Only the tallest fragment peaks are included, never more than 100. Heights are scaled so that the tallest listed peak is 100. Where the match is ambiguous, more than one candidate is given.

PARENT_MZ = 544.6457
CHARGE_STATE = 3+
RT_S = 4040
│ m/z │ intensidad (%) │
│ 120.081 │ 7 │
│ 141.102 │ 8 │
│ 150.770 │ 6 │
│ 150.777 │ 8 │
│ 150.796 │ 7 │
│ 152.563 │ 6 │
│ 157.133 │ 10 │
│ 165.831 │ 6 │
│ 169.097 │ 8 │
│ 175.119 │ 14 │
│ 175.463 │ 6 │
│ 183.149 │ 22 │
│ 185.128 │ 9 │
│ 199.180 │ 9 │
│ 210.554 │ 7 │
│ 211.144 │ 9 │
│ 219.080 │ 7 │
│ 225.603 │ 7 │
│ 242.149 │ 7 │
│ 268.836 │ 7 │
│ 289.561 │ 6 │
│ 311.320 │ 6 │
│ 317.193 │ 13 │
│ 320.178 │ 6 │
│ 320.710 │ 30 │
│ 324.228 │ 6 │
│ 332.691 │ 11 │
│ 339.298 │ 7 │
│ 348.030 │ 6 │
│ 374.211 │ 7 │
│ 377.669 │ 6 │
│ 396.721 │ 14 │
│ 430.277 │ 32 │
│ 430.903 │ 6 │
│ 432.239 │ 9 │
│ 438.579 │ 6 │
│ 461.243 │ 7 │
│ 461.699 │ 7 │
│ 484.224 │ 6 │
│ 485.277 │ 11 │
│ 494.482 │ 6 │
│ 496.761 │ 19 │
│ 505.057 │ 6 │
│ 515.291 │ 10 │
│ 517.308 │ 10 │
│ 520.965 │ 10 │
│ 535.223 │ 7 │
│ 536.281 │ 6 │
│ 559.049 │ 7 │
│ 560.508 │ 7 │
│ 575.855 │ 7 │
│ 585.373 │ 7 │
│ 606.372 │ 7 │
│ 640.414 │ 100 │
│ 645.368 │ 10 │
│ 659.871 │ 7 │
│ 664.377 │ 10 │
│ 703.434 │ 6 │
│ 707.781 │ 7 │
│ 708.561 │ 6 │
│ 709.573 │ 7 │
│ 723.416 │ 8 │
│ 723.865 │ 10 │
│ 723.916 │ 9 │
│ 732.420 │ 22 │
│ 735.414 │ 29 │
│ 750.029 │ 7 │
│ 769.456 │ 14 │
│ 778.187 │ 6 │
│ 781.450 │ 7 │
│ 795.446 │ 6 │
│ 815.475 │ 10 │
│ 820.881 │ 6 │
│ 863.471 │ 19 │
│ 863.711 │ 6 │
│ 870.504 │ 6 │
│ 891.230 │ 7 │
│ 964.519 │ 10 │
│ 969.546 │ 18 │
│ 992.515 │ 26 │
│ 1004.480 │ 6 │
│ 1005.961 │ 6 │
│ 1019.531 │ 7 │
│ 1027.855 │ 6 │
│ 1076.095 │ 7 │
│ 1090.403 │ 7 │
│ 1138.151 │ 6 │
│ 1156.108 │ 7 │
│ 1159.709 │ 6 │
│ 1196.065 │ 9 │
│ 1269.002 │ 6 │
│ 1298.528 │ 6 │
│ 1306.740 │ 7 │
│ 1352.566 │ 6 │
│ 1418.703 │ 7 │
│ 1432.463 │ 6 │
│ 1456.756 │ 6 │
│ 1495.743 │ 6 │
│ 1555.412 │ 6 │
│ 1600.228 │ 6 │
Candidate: APARPLEQEPLLAAR
ID confidence: 99%
Other contenders: none
Chemical formula: C72H122N22O21
Backbone bonds with an ion: 9 of 14
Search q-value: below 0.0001
Protein match: Uncharacterized protein (CHLRE_06g278203v5, A0A2K3DP46)
Taxon: Chlamydomonas reinhardtii
Neutral mass: 1630.915 Da
Stretches of unproven order: A3-L6, P10-L11
Fragment assignments:
a2: 141.102
b2: 169.097
y1: 175.119
y3: 317.193
y6 2+: 320.710
int. PLL: 324.228
y4: 430.277
b8 2+: 432.239
b9 2+: 496.761
y14 3+: 520.965
b10-H2O 2+: 536.281
b6: 606.372
y6: 640.414
int. PARPLE: 664.377
y13-H2O 2+: 723.416
y13-H2O 2+ isotope: 723.916
y13 2+: 732.420
b7: 735.414
y7: 769.456
b8: 863.471
a9: 964.519
b9: 992.515

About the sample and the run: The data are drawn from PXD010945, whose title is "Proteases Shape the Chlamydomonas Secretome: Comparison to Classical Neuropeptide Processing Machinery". Sample species: Chlamydomonas reinhardtii. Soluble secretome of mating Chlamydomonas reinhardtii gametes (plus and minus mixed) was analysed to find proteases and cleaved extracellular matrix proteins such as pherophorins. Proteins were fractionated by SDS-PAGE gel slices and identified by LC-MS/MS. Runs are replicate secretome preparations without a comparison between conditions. Soluble mating secretome separated by SDS-PAGE, gel slices in-gel digested with trypsin; nanoUPLC C18 reversed-phase, 3-35% acetonitrile gradient, Orbitrap Fusion DDA; Mascot search. Sample conditions: material: soluble secretome of mating gametes; extract: SDS-PAGE gel slice, tryptic digest. For digestion, trypsin was used. Tandem mass spectra were obtained on Orbitrap Fusion.